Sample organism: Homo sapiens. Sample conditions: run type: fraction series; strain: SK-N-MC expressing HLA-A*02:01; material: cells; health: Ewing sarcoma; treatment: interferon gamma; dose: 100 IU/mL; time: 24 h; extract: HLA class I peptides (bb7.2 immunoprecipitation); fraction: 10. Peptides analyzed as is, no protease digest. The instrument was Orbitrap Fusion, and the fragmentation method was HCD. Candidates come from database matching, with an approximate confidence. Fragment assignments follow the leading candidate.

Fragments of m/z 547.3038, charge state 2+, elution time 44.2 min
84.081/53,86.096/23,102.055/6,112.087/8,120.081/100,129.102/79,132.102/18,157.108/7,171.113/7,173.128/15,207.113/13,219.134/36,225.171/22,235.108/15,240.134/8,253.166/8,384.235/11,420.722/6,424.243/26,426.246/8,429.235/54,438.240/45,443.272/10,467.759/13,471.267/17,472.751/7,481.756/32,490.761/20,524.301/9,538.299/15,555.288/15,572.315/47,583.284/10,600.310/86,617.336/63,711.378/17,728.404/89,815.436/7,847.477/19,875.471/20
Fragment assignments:
* 132.102 = y1 +L
* 219.134 = y2 +S
* 384.235 = b3 +RLN
* 471.267 = b4 +S
* 600.310 = b5 +E
* 728.404 = b6 +K
* 875.471 = b7 +F
* 438.240 = b7(2+)
* 481.756 = b8(2+) +S
* 253.166 = b2-NH3
* 583.284 = b5-NH3
* 711.378 = b6-NH3
* 429.235 = b7-H2O(2+)
* 472.751 = b8-H2O(2+)
* 443.272 = a4
* 572.315 = a5
* 847.477 = a7
* 538.299 = p-H2O(2+)
* 207.113 = FS-CO internal
* 235.108 = FS internal
* 84.081 = imm(K-NH3)
* 86.096 = imm(L/I)
* 102.055 = imm(E)
* 112.087 = imm(R-NH3)
* 120.081 = imm(F)
Peptide: RLNSEKFSL
Estimated confidence: 99%
Elemental formula: C48H80N14O15 | Monoisotopic mass: 1092.5928 Da | Intensity explained: 71% | Cleavages seen: 6 of 8 | Organism: Homo sapiens